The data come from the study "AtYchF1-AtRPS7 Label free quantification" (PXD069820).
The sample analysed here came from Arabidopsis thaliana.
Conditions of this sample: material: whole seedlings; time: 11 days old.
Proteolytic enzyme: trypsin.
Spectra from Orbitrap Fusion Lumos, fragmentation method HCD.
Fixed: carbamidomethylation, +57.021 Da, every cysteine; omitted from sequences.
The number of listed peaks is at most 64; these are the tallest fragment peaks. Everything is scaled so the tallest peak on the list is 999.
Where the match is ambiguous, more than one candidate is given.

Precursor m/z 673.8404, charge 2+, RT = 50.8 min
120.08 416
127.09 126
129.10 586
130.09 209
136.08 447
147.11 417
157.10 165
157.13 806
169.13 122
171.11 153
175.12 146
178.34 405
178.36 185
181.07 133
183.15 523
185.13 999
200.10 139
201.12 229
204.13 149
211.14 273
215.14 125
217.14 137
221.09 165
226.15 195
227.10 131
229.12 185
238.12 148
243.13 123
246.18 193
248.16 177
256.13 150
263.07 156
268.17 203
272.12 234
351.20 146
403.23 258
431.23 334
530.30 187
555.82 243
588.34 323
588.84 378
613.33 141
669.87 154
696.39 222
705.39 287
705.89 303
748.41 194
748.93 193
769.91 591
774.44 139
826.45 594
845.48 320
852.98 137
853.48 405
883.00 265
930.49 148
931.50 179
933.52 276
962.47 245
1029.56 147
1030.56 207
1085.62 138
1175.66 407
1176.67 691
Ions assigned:
y1 +K	147.11
y2 +G	204.13
y9	962.47
b1 +[Carbamyl]-I	157.10
b2 +D	272.12
y1-NH3	130.09
a1	129.10
Proposed sequence: [Carbamyl]-IDISGQNSWVGK
Estimated confidence: 0.40
Measured neutral mass: 1345.666 Da